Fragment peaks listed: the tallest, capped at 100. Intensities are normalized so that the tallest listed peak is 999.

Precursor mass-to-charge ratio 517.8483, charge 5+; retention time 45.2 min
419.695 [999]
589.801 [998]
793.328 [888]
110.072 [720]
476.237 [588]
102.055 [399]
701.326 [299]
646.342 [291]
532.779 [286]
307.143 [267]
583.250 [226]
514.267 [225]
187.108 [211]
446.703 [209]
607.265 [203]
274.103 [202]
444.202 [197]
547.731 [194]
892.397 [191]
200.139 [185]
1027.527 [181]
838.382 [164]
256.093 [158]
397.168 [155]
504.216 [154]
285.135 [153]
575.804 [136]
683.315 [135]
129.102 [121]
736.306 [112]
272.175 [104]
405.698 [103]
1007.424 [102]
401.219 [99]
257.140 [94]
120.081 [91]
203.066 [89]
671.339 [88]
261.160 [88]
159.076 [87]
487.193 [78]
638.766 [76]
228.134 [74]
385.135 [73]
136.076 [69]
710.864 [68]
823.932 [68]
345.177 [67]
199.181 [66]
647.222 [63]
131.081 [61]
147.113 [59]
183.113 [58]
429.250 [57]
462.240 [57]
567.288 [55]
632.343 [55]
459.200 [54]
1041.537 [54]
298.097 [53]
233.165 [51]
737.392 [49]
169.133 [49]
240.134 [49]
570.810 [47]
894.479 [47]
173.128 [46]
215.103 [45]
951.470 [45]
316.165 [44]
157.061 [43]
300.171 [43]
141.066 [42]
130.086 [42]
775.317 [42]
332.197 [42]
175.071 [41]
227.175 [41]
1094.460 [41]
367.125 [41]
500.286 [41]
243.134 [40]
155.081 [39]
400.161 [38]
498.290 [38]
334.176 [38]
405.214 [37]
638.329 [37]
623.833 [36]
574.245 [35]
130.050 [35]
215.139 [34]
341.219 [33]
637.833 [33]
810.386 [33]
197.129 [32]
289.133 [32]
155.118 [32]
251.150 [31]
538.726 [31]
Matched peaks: 147.113 is y1 +K; 307.143 is y2 +C[Carbamidomethyl]; 444.202 is y3 +H; 607.265 is y4 +Y; 736.306 is y5 +E; 793.328 is y6 +G; 397.168 is y6 2+; 892.397 is y7 +V; 446.703 is y7 2+; 1007.424 is y8 +D; 504.216 is y8 2+; 1094.460 is y9 +S; 547.731 is y9 2+; 583.250 is y10 2+ +A; 285.135 is b2 +HF; 400.161 is b3 +D; 701.326 is b6 +TSL; 838.382 is b7 +H; 419.695 is b7 2+; 951.470 is b8 +I; 476.237 is b8 2+; 532.779 is b9 2+ +L; 589.801 is b10 2+ +N; 646.342 is b11 2+ +L; 710.864 is b12 2+ +E; 129.102 is y1-H2O; 130.086 is y1-NH3; 289.133 is y2-H2O; 775.317 is y6-H2O; 538.726 is y9-H2O 2+; 574.245 is y10-H2O 2+; 638.766 is y11-H2O 2+; 683.315 is b6-H2O; 637.833 is b11-NH3 2+; 257.140 is a2; 810.386 is a7; 131.081 is int(AS-CO); 141.066 is int(AS-H2O); 159.076 is int(AS); 175.071 is int(SD-CO); 187.108 is int(DV-CO); 199.181 is int(IL-CO); 200.139 is int(LN-CO); 203.066 is int(SD); 215.103 is int(DV); 215.139 is int(LE-CO); 227.175 is int(IL); 228.134 is int(LN); 243.134 is int(LE); 251.150 is int(LH); 256.093 is int(ASD-H2O); 274.103 is int(ASD); 298.097 is int(HC[Carbamidomethyl]); 341.219 is int(ILN); 487.193 is int(GEYH); 102.055 is imm. E; 110.072 is imm. H; 120.081 is imm. F; 136.076 is imm. Y; 638.329 is b11-NH3 2+ isotope
Candidate sequences:
1. HFDTSLHILNLEASDVGEYHC[Carbamidomethyl]K: very strong
PTMs: carbamidomethylation on C21
Calculated monoisotopic mass: 2584.2016 Da
Intensity explained: 80%
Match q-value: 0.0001
Organism: Homo sapiens
Observed mass: 2584.205 Da
Residues the ladder does not order: H1-F2, T4-L6

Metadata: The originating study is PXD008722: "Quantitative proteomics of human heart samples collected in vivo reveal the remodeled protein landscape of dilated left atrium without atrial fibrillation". Sample source (organism): Homo sapiens. Sample conditions: material: right atrium biopsy; clinical group: mitral valve regurgitation; fraction: 7. The proteins underwent trypsin digestion. Fragmentation was carried out by HCD, with Q Exactive as the instrument.